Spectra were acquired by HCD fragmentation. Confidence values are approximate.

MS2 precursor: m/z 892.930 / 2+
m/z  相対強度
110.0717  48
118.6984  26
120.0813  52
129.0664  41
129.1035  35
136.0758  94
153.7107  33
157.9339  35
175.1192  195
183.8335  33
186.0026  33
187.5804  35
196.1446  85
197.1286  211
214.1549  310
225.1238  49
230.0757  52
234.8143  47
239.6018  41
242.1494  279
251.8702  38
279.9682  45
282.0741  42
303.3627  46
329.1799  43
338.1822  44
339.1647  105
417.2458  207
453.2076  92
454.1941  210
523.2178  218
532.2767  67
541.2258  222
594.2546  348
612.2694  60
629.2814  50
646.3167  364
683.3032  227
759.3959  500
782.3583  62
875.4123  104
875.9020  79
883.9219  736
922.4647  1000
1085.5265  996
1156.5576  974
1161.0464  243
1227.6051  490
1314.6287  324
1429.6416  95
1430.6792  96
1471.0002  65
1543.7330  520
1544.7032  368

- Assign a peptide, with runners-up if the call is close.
  QLNDSAAYYLNDLER [confident]

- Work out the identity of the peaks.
  immonium Y 136.0758; y1 175.1192; a2 214.1549; b2-NH3 225.1238; internal ND 230.0757; b2 242.1494; b3-H2O 338.1822; b3-NH3 339.1647; y3 417.2458; b4-H2O 453.2076; b4-NH3 454.1941; y4 532.2767; b5-NH3 541.2258; b6-NH3 612.2694; b6 629.2814; y5 646.3167; b7-NH3 683.3032; y6 759.3959; p-H2O^2 883.9219; y7 922.4647; y8 1085.5265; y9 1156.5576; y10 1227.6051; y11 1314.6287; y12 1429.6416; y13 1543.7330

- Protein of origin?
  Guanine nucleotide-binding protein G(i) subunit alpha-2 (GNAI2, P04899), residues 148 to 162.

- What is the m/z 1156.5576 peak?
  What appears at m/z 1156.5576 is y9, namely the last 9 residues (AYYLNDLER), charge 1+.

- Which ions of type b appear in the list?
  b2 and b6.